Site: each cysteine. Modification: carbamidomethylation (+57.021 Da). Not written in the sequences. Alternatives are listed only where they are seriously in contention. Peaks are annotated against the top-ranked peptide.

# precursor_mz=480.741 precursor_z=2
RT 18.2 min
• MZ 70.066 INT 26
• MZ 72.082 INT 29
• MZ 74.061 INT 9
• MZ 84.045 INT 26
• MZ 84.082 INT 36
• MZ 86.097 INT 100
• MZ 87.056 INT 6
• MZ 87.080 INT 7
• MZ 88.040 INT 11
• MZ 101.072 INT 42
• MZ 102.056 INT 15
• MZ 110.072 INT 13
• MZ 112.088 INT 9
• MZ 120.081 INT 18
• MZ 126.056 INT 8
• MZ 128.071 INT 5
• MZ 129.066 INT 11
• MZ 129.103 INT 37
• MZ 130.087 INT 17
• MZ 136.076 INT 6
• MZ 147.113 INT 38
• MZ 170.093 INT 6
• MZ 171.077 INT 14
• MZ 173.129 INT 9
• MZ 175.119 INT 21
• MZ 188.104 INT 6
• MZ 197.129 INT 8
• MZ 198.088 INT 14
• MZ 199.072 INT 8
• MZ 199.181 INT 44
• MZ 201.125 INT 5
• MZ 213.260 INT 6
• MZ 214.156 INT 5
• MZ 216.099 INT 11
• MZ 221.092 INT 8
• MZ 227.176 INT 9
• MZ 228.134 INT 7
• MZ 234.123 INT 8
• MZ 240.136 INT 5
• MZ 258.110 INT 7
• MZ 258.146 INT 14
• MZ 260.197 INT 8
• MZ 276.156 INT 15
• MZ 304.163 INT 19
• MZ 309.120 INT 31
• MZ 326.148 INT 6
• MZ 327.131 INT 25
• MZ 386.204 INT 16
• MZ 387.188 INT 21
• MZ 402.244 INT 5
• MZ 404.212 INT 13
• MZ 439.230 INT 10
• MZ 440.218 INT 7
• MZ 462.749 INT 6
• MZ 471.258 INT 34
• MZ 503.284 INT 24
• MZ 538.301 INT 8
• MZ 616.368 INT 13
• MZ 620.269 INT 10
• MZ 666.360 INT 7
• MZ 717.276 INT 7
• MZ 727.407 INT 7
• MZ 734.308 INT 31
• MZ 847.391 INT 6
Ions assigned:
| m/z | ion |
|---|---|
| 175.119 | y1+ +R |
| 304.163 | y2+ +E |
| 620.269 | y5+ +NSD |
| 734.308 | y6+ +N |
| 847.391 | y7+ +L |
| 227.176 | b2+ +LL |
| 717.276 | y6-NH3+ |
| 199.181 | a2+ |
| 84.045 | immonium E-H2O |
| 86.097 | immonium L/I |
| 87.056 | immonium N |
| 88.040 | immonium D |
| 102.056 | immonium E |
| 112.088 | immonium R-NH3 |
ID: LLNNSDER [0.90]
Modifications: none; Chemical formula: C38H65N13O16; Monoisotopic mass: 959.4672 Da; Protein: AT-rich interactive domain-containing protein 4B (ARID4B, Q4LE39); Location: 908-915; Species: Homo sapiens; Measured neutral mass: 959.467 Da; Residues the ladder does not order: N4-D6

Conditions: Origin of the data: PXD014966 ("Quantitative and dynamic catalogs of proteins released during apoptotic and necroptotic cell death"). organism=Homo sapiens. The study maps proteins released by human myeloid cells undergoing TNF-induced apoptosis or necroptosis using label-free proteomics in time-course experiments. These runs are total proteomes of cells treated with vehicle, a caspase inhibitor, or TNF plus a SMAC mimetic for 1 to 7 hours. Sample details: time: 7 h; method: label-free. Cleavage enzyme: trypsin. Note that fragmentation was by HCD.